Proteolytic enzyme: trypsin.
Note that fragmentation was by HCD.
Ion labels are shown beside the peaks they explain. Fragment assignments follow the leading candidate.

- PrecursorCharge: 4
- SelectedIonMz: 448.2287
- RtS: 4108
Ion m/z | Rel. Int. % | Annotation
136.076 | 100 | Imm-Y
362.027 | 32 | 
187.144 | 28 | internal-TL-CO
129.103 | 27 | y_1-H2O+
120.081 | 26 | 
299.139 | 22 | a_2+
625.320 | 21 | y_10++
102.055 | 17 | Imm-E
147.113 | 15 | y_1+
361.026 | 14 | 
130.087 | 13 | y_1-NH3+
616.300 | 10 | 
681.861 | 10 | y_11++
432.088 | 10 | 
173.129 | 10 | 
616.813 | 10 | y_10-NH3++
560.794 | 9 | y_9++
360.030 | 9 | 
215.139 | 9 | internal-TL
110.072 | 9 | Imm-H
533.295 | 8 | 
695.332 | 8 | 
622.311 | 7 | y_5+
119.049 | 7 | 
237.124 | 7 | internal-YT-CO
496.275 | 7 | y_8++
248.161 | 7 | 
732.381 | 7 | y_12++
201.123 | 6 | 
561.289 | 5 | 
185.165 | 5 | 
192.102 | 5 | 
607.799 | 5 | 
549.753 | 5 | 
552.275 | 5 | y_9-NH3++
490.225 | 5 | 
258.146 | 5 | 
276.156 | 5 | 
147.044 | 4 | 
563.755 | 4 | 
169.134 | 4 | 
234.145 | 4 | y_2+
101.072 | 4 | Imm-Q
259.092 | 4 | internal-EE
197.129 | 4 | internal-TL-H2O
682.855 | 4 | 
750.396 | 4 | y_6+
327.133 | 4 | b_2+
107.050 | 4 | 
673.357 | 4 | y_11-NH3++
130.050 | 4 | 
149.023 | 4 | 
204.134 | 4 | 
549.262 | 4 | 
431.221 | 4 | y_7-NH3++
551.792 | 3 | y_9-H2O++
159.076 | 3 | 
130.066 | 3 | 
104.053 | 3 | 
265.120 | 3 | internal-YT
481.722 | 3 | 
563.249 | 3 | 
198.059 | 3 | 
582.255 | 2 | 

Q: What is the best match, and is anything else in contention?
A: YYTLEEIQKHNHSK
Certainty: 99%

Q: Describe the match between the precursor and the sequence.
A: Expected m/z 448.2272; deviation +3.5 ppm.